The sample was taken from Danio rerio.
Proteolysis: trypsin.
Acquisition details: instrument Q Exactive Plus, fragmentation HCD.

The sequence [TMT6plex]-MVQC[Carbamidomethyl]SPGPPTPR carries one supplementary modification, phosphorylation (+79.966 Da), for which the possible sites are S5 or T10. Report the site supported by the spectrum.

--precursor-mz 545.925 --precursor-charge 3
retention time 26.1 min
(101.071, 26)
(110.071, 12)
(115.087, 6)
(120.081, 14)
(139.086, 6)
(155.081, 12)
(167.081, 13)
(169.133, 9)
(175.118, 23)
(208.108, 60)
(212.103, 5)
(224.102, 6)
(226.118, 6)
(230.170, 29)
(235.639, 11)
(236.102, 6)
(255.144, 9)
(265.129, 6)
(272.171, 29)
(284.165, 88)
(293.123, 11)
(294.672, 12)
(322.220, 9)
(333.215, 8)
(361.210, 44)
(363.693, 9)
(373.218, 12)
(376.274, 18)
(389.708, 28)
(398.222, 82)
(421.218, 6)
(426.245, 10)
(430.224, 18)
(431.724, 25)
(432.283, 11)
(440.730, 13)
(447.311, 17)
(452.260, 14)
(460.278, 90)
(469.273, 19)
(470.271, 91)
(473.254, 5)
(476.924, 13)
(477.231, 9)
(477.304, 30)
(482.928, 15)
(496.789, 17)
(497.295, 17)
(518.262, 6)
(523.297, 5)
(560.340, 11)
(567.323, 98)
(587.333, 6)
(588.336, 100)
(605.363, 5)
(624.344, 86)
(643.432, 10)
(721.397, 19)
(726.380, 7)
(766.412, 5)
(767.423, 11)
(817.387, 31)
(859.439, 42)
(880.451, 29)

The modification is on S5: [TMT6plex]-MVQC[Carbamidomethyl]S[Phospho]PGPPTPR. With the modification on S5 there is a fit to y5^2 at 284.165, y4 at 470.271 and y5 at 567.323; with it on T10 there is not.

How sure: 99%
Explained peaks: 101.071 -> Q immonium; 155.081 -> int. PG; 175.118 -> y1; 230.170 -> intact tag; 235.639 -> y4^2; 255.144 -> y2-NH3; 272.171 -> y2; 284.165 -> y5^2; 333.215 -> a1; 361.210 -> b1; 373.218 -> y3; 432.283 -> a2; 452.260 -> y4-H2O; 460.278 -> b2; 470.271 -> y4; 560.340 -> a3; 567.323 -> y5; 588.336 -> b3; 624.344 -> y6; 721.397 -> y7; 817.387 -> b5-H3PO4